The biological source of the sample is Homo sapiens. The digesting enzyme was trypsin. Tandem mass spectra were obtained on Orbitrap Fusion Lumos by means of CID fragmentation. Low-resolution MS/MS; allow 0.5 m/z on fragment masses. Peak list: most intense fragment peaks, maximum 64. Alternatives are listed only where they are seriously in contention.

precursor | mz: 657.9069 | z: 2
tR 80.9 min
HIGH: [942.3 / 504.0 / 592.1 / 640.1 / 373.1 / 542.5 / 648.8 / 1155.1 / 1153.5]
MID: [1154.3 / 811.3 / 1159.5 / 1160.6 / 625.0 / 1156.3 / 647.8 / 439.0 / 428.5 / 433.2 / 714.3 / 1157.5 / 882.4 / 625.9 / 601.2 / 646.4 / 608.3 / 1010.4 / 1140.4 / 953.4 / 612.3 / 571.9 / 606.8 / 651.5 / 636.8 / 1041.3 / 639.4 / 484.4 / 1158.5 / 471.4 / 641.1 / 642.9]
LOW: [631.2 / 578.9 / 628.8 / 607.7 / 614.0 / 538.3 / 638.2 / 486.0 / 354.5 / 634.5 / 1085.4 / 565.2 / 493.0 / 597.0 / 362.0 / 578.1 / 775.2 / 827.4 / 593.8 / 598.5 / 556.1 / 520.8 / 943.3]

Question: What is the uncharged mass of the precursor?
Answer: Neutral mass: 1313.799 Da; formula: (m/z − 1.00728) × 2.

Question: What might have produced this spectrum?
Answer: (tmtpro)-GAAPIIDVVR [0.99]

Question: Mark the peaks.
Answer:
942.3  b7
504.0  b3
373.1  y3
648.8  p-H2O++
811.3  y7
433.2  b2
714.3  y6 or b5
882.4  y8
601.2  b4 or y5
953.4  y9
1041.3  b8
362.0  b1
827.4  b6
943.3  b7 isotope

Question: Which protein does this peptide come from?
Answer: Large ribosomal subunit protein uL15 (RPL27A, P46776), residues 96 to 105.